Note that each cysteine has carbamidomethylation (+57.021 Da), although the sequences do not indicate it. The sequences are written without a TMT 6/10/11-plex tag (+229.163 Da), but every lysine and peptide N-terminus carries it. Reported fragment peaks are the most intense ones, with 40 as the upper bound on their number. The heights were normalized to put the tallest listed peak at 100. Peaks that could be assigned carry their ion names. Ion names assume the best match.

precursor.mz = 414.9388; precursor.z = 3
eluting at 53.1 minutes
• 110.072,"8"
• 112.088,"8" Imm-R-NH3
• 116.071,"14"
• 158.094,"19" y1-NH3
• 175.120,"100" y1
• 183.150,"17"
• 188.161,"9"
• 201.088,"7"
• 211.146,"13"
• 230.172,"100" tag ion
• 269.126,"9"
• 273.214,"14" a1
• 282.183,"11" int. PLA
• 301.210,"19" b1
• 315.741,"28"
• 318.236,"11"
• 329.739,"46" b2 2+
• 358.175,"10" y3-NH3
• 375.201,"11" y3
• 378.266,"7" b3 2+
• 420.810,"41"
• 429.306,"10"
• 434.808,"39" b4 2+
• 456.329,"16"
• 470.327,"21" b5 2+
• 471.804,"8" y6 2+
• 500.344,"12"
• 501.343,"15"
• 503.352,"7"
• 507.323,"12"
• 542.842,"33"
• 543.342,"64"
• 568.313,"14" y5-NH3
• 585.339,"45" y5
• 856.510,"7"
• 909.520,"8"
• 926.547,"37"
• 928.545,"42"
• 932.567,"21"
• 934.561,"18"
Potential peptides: {"AKPLAER": "confident"}
Mods: only the fixed ones; Monoisotopic mass: 1241.7862 Da; Mass error: +6.8 ppm; Explained intensity: 51%; Cleavages seen: 6 of 6; Organism: Desulfitobacterium hafniense; Measured neutral mass: 1241.795 Da; Order not fixed by the main ion series: none

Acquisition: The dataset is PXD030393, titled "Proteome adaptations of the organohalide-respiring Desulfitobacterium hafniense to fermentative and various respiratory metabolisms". Sampled organism(s): Desulfitobacterium hafniense DCB-2. Recorded for this sample: strain: DCB-2; material: cells; extract: OFF-Gel peptide fraction; fraction: 12. Digest: trypsin. The instrument in this experiment was Orbitrap Fusion Lumos; ions were fragmented by HCD.